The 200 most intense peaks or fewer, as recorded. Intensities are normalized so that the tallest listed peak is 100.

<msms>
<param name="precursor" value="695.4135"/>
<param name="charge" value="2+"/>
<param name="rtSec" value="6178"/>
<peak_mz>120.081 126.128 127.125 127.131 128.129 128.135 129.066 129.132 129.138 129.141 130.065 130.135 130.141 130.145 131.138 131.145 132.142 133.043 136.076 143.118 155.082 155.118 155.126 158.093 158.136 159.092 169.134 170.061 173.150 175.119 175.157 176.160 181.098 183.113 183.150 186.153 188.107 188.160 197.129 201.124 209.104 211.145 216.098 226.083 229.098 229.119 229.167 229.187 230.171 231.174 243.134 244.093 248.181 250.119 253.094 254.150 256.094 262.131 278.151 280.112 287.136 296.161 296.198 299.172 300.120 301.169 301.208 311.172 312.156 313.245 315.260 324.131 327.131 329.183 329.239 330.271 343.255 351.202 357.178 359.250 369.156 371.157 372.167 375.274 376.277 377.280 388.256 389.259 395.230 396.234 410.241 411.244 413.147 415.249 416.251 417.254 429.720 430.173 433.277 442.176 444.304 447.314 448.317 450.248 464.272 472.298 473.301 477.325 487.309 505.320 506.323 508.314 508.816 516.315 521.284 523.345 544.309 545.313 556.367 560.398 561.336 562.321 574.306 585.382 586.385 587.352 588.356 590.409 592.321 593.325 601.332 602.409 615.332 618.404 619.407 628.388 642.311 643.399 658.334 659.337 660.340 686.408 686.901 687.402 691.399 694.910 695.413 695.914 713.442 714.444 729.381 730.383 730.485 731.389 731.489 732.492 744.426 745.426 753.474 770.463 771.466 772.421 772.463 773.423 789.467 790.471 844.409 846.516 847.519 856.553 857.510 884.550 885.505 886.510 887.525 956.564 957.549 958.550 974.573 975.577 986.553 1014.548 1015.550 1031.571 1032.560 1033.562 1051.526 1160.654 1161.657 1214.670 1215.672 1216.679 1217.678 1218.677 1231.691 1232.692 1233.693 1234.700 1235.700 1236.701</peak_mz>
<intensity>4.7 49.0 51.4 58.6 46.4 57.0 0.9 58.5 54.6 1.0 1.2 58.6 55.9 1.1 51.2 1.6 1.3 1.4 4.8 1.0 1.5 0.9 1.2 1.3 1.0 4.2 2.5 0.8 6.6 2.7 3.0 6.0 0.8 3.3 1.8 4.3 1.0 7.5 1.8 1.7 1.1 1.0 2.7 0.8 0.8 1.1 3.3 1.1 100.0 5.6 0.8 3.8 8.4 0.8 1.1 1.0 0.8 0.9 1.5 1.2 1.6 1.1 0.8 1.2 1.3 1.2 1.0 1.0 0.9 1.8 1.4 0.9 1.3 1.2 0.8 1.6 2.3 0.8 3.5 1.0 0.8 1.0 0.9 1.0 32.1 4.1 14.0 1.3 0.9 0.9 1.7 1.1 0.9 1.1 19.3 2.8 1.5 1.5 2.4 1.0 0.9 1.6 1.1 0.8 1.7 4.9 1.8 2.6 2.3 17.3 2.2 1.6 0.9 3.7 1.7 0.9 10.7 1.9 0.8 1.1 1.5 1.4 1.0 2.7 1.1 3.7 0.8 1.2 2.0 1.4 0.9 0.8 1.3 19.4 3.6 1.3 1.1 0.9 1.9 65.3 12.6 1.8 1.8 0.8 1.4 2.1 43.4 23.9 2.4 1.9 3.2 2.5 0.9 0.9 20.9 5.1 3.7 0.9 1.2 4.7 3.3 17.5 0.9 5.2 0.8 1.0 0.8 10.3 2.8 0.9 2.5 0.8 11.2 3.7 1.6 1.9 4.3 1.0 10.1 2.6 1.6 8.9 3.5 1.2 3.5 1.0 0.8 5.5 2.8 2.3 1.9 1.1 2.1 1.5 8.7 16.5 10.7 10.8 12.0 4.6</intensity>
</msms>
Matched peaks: 230.17: intact tag; 659.34: b3; 127.13: reporter; 130.14: reporter; 129.13: reporter; 128.14: reporter; 130.14: reporter; 129.14: reporter; 127.13: reporter; 131.14: reporter; 126.13: reporter; 128.13: reporter; 695.41: precursor++; 376.28: y1; 695.91: precursor++ isotope; 731.49: y4; 618.40: y3; 416.25: b1; 772.42: b4; 505.32: y2; 388.26: a1; 660.34: b3 isotope; 885.51: b5; 544.31: b2; 846.52: y5; 974.57: y6; 1014.55: b6; 231.17: intact tag isotope; 773.42: b4 isotope; 732.49: y4 isotope; 957.55: y6-NH3; 159.09: imm. W; 377.28: y1 isotope; 244.09: internal-QD; 886.51: b5 isotope; 516.32: a2; 744.43: a4; 619.41: y3 isotope; 357.18: internal-QDI; 1015.55: b6 isotope; 417.25: b1 isotope; 847.52: y5 isotope; 216.10: internal-QD-CO; 975.58: y6 isotope; 857.51: a5; 487.31: y2-H2O; 506.32: y2 isotope; 956.56: y6-H2O; 545.31: b2 isotope; 686.41: precursor-H2O++; 686.90: precursor-NH3++; 201.12: internal-DI-CO; 131.15: reporter; 986.55: a6; 389.26: a1 isotope; 132.14: reporter isotope; 642.31: b3-NH3; 130.15: reporter; 415.25: y5-NH3++; 229.12: internal-DI; 359.25: y1-NH3; 129.14: reporter; 958.55: y6-NH3 isotope; 745.43: a4 isotope; 243.13: internal-LE; 687.40: precursor-NH3++ isotope
Call: [TMT6plex]-WQDILEK[TMT6plex]
Posterior probability: 50%
Runners-up: [TMT6plex]-WQDIIEK[TMT6plex], probability 50%
Likely also present: [TMT6plex]-LELQGIQGAVDHAAAFGR [z=3] - 175.12: y1; 450.25: y4; 472.30: b2; 521.28: y5; 585.38: b3; 592.32: y6; 713.44: b4; 729.38: y7; 770.46: b5; 844.41: y8

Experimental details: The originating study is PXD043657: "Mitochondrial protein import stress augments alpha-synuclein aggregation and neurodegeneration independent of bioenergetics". This one is from Mus musculus. Sample conditions: material: spinal cord, Triton X-100 insoluble fraction; extract: 0.5% Triton X-100 insoluble fraction. Digest: trypsin. Spectra from Orbitrap Fusion Lumos.